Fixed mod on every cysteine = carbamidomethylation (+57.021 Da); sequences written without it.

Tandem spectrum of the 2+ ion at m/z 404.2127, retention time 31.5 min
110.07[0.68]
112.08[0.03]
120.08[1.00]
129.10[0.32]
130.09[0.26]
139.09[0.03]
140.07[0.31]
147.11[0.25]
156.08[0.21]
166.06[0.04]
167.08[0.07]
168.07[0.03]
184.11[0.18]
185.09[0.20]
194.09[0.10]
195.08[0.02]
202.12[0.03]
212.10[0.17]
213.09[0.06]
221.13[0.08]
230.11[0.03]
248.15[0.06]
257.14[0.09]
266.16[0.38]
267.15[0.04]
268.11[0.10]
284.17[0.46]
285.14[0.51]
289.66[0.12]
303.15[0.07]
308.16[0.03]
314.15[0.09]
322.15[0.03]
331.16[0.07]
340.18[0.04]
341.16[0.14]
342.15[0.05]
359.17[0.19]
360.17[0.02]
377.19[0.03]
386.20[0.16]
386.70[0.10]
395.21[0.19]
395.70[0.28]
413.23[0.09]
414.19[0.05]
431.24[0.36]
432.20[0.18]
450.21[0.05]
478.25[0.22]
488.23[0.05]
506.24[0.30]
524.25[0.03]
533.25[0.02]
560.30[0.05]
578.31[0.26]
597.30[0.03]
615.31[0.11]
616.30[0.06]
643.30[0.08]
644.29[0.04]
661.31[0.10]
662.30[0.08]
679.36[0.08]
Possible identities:
1. QTFFHK (high)
Modified residues: none | Precursor neutral mass: 806.411 Da | Order not shown by the fragments: none
Marked peaks:
110.07[0.68] <immonium H>
112.08[0.03] <?>
120.08[1.00] <immonium F>
129.10[0.32] <y1-H2O>
130.09[0.26] <y1-NH3>
139.09[0.03] <?>
140.07[0.31] <?>
147.11[0.25] <y1>
156.08[0.21] <?>
166.06[0.04] <?>
167.08[0.07] <?>
168.07[0.03] <?>
184.11[0.18] <?>
185.09[0.20] <?>
194.09[0.10] <?>
195.08[0.02] <?>
202.12[0.03] <a2>
212.10[0.17] <b2-H2O>
213.09[0.06] <b2-NH3>
221.13[0.08] <?>
230.11[0.03] <b2>
248.15[0.06] <?>
257.14[0.09] <int(FH-CO)>
266.16[0.38] <y2-H2O>
267.15[0.04] <?>
268.11[0.10] <?>
284.17[0.46] <y2>
285.14[0.51] <int(FH)>
289.66[0.12] <y4^2>
303.15[0.07] <?>
308.16[0.03] <?>
314.15[0.09] <?>
322.15[0.03] <b5-H2O^2>
331.16[0.07] <b5^2>
340.18[0.04] <y5^2>
341.16[0.14] <?>
342.15[0.05] <?>
359.17[0.19] <b3-H2O>
360.17[0.02] <?>
377.19[0.03] <?>
386.20[0.16] <?>
386.70[0.10] <?>
395.21[0.19] <precursor-H2O^2>
395.70[0.28] <precursor-NH3^2>
413.23[0.09] <y3-H2O>
414.19[0.05] <?>
431.24[0.36] <y3>
432.20[0.18] <int(FFH)>
450.21[0.05] <?>
478.25[0.22] <?>
488.23[0.05] <?>
506.24[0.30] <b4-H2O>
524.25[0.03] <b4>
533.25[0.02] <int(TFFH)>
560.30[0.05] <y4-H2O>
578.31[0.26] <y4>
597.30[0.03] <?>
615.31[0.11] <?>
616.30[0.06] <?>
643.30[0.08] <b5-H2O>
644.29[0.04] <b5-NH3>
661.31[0.10] <b5>
662.30[0.08] <?>
679.36[0.08] <y5>

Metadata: Origin (species): Homo sapiens. Fragmentation was carried out by HCD.